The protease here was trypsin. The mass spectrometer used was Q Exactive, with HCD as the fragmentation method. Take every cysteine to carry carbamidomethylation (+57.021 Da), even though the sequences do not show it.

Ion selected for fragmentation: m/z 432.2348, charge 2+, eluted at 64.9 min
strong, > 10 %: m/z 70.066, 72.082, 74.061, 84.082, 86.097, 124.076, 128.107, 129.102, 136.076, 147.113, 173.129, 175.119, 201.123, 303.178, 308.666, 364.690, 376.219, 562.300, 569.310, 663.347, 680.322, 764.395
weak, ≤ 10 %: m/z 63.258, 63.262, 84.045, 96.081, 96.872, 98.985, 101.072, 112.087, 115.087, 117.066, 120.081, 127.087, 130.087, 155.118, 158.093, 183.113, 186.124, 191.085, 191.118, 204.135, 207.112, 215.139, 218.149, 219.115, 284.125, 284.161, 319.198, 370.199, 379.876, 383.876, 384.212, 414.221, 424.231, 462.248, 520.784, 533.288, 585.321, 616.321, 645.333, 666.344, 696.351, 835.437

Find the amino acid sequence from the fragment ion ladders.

In neutral form, the 2+ precursor at m/z 432.2348 has a mass of 862.455 Da.

y series, read from the C-terminus, beginning at water plus a proton (19.018):
y1 147.113: +128.095 = K
y2 218.149: +71.036 = A
y3 319.198: +101.049 = T
y4 376.219: +57.021 = G
y5 562.300: +186.081 = W
y6 663.347: +101.047 = T
y7 764.395: +101.048 = T
Subtracting the last y ion from MH+: 99.07 = V

The match is the peptide VTTWGTAK. Its calculated mass is 862.455 Da.

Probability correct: 99%
Identified fragments:
72.082,immonium V
129.102,y1-H2O
173.129,a2
663.347,y6
201.123,b2
84.082,immonium K-NH3
764.395,y7
74.061,immonium T
376.219,y4
562.300,y5
147.113,y1
183.113,b2-H2O
218.149,y2
645.333,y6-H2O
130.087,y1-NH3
284.161,b3-H2O
319.198,y3